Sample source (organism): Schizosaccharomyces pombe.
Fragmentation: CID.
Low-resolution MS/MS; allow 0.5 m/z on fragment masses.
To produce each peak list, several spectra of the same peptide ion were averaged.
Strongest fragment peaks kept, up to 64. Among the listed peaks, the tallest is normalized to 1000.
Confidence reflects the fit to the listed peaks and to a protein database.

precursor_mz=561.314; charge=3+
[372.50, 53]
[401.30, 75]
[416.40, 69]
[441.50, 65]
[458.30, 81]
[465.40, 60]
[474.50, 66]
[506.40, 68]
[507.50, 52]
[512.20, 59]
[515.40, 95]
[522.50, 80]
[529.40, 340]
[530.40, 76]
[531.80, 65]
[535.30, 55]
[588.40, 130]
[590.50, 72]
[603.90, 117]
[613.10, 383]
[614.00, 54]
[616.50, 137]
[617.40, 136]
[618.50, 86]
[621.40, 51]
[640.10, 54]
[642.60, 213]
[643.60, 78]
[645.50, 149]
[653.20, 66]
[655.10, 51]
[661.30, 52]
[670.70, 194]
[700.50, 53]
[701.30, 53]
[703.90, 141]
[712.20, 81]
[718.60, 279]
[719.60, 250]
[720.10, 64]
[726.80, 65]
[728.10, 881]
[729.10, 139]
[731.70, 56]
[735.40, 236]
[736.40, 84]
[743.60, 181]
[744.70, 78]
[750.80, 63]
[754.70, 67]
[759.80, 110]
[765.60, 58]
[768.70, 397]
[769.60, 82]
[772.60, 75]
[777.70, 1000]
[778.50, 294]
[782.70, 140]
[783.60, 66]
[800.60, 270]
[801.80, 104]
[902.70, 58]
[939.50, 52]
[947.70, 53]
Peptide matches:
- KVDDYNFGTLLRIK [99%]
Modifications: none
Chemical formula: C77H124N20O22
Monoisotopic mass: 1680.9199 Da
Source protein: Protein PBDC1 homolog (SPBC3E7.07c, O59727)
Protein positions: 97-110
Organism: Schizosaccharomyces pombe
Fragment assignments:
[372.50, 53] unassigned
[401.30, 75] unassigned
[416.40, 69] y3+
[441.50, 65] unassigned
[458.30, 81] b4+
[465.40, 60] unassigned
[474.50, 66] y8++
[506.40, 68] unassigned
[507.50, 52] unassigned
[512.20, 59] unassigned
[515.40, 95] unassigned
[522.50, 80] unassigned
[529.40, 340] y4+
[530.40, 76] y4+ 13C
[531.80, 65] unassigned
[535.30, 55] unassigned
[588.40, 130] unassigned
[590.50, 72] unassigned
[603.90, 117] y10-H2O++
[613.10, 383] y10++
[614.00, 54] unassigned
[616.50, 137] unassigned
[617.40, 136] unassigned
[618.50, 86] unassigned
[621.40, 51] b5+
[640.10, 54] unassigned
[642.60, 213] y5+
[643.60, 78] y5+ 13C
[645.50, 149] unassigned
[653.20, 66] unassigned
[655.10, 51] unassigned
[661.30, 52] unassigned
[670.70, 194] y11++
[700.50, 53] unassigned
[701.30, 53] unassigned
[703.90, 141] unassigned
[712.20, 81] b12++
[718.60, 279] unassigned
[719.60, 250] unassigned
[720.10, 64] unassigned
[726.80, 65] unassigned
[728.10, 881] y12++
[729.10, 139] unassigned
[731.70, 56] unassigned
[735.40, 236] b6+
[736.40, 84] b6+ 13C
[743.60, 181] y6+
[744.70, 78] y6+ 13C
[750.80, 63] unassigned
[754.70, 67] unassigned
[759.80, 110] unassigned
[765.60, 58] unassigned
[768.70, 397] b13++
[769.60, 82] unassigned
[772.60, 75] unassigned
[777.70, 1000] y13++
[778.50, 294] unassigned
[782.70, 140] unassigned
[783.60, 66] unassigned
[800.60, 270] y7+
[801.80, 104] unassigned
[902.70, 58] unassigned
[939.50, 52] b8+
[947.70, 53] y8+